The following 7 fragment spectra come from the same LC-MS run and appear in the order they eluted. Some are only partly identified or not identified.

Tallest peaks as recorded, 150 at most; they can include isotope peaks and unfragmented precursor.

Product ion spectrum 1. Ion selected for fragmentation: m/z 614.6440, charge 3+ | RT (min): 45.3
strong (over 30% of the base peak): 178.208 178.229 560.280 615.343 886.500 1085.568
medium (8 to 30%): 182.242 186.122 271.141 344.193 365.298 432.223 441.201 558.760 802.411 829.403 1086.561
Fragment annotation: 432.223 y3 +QER, 560.280 y5 +GA, 802.411 y6 +K(gg), 1085.568 y9 +PSV, 186.122 b2 +GK, 441.201 int(PEDV)
Candidate sequences:
- GKPEDVMPSVK(gg)GAQER (confidence 0.90)
Mods: a diglycine remnant of ubiquitin on K11 | Organism: Homo sapiens

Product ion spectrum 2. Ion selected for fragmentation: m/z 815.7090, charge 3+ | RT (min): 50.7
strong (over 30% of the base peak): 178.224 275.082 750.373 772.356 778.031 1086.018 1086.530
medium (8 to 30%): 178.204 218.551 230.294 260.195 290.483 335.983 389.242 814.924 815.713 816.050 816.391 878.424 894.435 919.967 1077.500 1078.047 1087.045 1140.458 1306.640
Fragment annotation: 260.195 y2 +LK, 389.242 y3 +E, 750.373 y6 +TME, 878.424 y7 +Q, 1086.018 y18^2, 275.082 b2 +NC(cam), 1140.458 b10, 1077.500 y18-17^2
Candidate sequences:
- NC(cam)GQTVHDEVANK(gg)QTMEELK (confidence 0.90)
Mods: carbamidomethylation on C2 and a diglycine remnant of ubiquitin on K13 | Organism: Homo sapiens

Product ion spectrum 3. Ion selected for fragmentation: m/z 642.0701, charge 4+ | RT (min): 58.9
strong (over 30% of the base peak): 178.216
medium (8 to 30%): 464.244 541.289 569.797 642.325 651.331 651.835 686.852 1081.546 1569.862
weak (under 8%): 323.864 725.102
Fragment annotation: 464.244 y4, 541.289 y10^2, 569.797 y11^2 +G, 651.331 y12^2 +Y, 686.852 y13^2 +A, 651.835 y12^2+i
Candidate sequences:
- K(gg)IHVYGYSMAYGPAQHAISTEK (confidence 0.60)

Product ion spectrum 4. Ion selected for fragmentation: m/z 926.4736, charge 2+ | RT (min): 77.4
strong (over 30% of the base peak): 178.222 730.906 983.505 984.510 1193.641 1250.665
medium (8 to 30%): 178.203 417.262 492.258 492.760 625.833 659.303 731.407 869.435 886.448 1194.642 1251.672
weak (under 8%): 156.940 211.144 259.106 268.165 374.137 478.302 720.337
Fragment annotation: 417.262 y2 +K(gg)R, 886.448 y6, 983.505 y7 +P, 492.258 y7^2, 1193.641 y9 +PL, 1250.665 y10 +G, 625.833 y10^2, 730.906 y12^2 +PL, 659.303 b6, 869.435 b8 +PL, 259.106 b2-18, 374.137 b3-18, 211.144 int(PL), 268.165 int(PLG), 478.302 int(PLGPL), 492.760 y7^2+i, 731.407 y12^2+i, 984.510 y7+i, 1194.642 y9+i, 1251.672 y10+i
Candidate sequences:
- EFDPLGPLPPGWEK(gg)R (confidence 0.90)
Mods: a diglycine remnant of ubiquitin on K14 | Organism: Homo sapiens

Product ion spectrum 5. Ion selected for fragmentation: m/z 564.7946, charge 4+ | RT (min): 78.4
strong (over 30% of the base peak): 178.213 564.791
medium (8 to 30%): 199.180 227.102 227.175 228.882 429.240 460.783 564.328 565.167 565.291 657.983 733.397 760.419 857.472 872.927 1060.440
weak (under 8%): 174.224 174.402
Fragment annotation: 760.419 y5, 857.472 y6 +P, 429.240 y6^2, 227.175 b2 +II, 199.180 a2, 564.791 precursor^4
Candidate sequences:
- IISEEHWYLDLPELK(gg)EK (confidence 0.55)
- IISEEHWYLDLPELKEK(gg) (confidence 0.05)
Same sequence; the site is what is uncertain.

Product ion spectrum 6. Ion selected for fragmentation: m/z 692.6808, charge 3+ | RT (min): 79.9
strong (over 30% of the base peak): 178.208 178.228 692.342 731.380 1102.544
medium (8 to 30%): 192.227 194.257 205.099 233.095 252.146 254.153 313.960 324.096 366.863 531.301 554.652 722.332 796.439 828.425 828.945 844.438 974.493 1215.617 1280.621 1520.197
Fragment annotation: 531.301 y3 +K(gg)NR, 731.380 y5 +EA, 1102.544 y8 +EEI, 1215.617 y9 +L, 828.425 y13^2, 233.095 b2 +MT, 974.493 b9, 205.099 a2
Candidate sequences:
- MTSTPETLLEEIEAK(gg)NR (confidence 0.90)
Mods: a diglycine remnant of ubiquitin on K15 | Organism: Homo sapiens

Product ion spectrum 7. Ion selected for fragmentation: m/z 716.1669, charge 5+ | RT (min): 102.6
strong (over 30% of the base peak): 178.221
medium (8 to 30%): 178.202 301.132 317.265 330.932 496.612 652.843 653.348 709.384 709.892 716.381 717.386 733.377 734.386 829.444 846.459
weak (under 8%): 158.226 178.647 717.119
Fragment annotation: 733.377 y5, 846.459 y6 +I, 301.132 b2 +HY, 652.843 b11^2, 709.384 b12^2 +I, 829.444 y6-17, 653.348 b11^2+i, 709.892 b12^2+i, 734.386 y5+i
Candidate sequences:
- HYLDQLNHILGILGSPSQEDLNC(cam)IINMK(gg)AR (confidence 0.60)

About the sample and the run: The material is from Homo sapiens. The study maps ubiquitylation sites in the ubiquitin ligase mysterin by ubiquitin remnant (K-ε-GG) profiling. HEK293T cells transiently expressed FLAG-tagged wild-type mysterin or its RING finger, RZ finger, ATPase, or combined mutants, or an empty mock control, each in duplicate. HEK293T lysates trypsin-digested; K-ε-GG ubiquitin remnant peptides enriched (PTMScan kit); EASY-nLC 1200 C18 120-min gradient; Orbitrap Fusion Lumos DDA, HCD 30%. The sample: strain: HEK293T; material: cells; genotype: mysterin RING finger mutant (H4014N) overexpression; extract: K-ε-GG ubiquitin remnant peptide enrichment. Digestion enzyme: trypsin. Fragment spectra were generated by HCD and measured on Orbitrap Fusion Lumos.